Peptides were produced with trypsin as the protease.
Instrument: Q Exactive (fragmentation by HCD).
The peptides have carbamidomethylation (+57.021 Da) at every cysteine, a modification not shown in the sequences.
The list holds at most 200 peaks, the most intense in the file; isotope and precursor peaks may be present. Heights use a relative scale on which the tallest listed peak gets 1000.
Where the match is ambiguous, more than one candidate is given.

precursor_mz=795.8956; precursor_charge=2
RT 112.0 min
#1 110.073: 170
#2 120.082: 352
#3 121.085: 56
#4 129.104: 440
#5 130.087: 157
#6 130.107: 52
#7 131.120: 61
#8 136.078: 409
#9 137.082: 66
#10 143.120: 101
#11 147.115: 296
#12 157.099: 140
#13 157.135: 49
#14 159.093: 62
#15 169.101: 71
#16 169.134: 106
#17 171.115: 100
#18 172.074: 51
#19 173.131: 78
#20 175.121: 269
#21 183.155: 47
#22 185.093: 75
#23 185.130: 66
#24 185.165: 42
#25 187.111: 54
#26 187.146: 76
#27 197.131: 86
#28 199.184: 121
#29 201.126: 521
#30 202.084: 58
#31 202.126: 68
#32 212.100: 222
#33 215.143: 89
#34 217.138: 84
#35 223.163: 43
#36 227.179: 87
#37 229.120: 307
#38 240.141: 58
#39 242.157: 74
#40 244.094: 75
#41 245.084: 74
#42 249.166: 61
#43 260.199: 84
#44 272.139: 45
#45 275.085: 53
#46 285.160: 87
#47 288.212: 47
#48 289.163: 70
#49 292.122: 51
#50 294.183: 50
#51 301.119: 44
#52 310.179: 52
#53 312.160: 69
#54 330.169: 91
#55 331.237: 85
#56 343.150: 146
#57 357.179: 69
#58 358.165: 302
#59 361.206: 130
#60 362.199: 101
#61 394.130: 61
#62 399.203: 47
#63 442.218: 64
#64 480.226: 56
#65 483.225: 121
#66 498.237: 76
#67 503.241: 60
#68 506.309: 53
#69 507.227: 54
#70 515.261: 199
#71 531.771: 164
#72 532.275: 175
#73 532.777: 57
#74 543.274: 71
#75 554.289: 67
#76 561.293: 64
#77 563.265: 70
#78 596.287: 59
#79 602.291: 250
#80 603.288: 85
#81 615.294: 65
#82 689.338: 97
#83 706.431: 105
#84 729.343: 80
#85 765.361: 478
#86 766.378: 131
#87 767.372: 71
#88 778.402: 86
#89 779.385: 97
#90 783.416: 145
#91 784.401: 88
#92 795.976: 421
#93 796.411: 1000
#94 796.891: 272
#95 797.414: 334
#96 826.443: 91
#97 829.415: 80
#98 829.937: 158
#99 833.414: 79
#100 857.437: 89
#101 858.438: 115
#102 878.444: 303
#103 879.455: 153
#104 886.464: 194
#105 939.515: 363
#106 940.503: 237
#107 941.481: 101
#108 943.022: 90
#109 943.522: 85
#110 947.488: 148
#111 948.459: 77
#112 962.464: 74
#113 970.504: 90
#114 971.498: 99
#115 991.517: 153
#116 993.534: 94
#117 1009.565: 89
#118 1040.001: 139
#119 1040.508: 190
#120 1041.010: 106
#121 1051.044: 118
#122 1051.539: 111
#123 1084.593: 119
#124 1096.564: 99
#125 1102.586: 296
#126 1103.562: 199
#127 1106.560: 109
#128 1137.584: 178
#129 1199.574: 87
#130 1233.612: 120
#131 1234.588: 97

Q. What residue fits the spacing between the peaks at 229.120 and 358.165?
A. Observed difference: 129.045. Matching residue: glutamate (E). Residue mass: 129.043.

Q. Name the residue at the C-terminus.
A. R, arginine.

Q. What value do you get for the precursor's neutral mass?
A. 1589.777 Da, i.e. (m/z − 1.00728) × 2.

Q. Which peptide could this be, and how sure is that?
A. DLEMYGVNYFAIR (secure, 99%)

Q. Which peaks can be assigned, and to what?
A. 120.082 = Imm-F, 121.085 = Imm-F+i, 136.078 = Imm-Y, 137.082 = Imm-Y+i, 175.121 = y1, 201.126 = a2, 229.120 = b2, 330.169 = a3, 358.165 = b3, 506.309 = y4, 543.274 = y9-NH3^2, 766.378 = y6-NH3, 783.416 = y6, 939.515 = y8, 1102.586 = y9, 1233.612 = y10

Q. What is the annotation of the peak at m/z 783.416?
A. That peak, m/z 783.416, is y6: the last 6 residues (NYFAIR), charge 1+.

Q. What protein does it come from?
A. Merlin (NF2, P35240), residues 213 to 225.

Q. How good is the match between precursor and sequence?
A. theoretical_mz=795.8847; error=+13.7 ppm.

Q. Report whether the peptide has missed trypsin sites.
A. No missed cleavages.